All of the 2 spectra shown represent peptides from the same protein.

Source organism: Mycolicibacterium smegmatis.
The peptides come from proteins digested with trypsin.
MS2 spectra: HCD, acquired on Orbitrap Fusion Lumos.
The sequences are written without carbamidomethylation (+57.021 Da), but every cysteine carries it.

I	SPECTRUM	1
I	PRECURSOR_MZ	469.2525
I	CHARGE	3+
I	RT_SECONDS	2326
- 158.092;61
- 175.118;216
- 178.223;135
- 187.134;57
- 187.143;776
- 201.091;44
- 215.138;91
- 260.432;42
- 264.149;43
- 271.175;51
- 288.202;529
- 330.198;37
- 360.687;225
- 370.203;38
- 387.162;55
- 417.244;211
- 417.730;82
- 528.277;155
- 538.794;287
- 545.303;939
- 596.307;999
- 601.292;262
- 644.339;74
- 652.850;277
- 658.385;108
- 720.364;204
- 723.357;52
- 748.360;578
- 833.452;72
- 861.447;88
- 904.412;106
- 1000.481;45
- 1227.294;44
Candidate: TLDRDFIQEIR (99%)
Annotated peaks:
158.092 y1-NH3
175.118 y1
187.143 a2
215.138 b2
264.149 y4-H2O^2
271.175 y2-NH3
288.202 y2
387.162 int(DRD)
417.244 y3
528.277 y4-NH3
538.794 y8^2
545.303 y4
596.307 y9^2
601.292 b5
644.339 y10-NH3^2
652.850 y10^2
658.385 y5
720.364 a6
748.360 b6
833.452 a7
861.447 b7

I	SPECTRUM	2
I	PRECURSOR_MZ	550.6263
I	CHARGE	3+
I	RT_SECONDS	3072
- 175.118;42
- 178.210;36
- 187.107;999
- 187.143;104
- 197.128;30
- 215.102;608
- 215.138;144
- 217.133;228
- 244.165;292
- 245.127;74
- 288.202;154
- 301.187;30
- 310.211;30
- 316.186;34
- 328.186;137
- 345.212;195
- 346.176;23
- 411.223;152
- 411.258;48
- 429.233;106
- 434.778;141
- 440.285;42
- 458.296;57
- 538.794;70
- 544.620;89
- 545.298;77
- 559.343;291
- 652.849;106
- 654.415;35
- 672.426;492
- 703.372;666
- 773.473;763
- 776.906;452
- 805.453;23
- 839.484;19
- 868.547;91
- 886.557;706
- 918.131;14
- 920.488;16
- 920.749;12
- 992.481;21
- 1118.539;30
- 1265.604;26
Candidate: PFTLDRDFIQEIR (99%)
Annotated peaks:
175.118 y1
217.133 a2
245.127 b2
288.202 y2
346.176 b3
538.794 y8^2
544.620 precursor-H2O^3
545.298 y4
652.849 y10^2
703.372 y11^2
776.906 y12^2
805.453 y6
920.488 y7
992.481 b8

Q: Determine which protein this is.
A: Fatty acid synthase (MSMEI_4637, I7GCU8).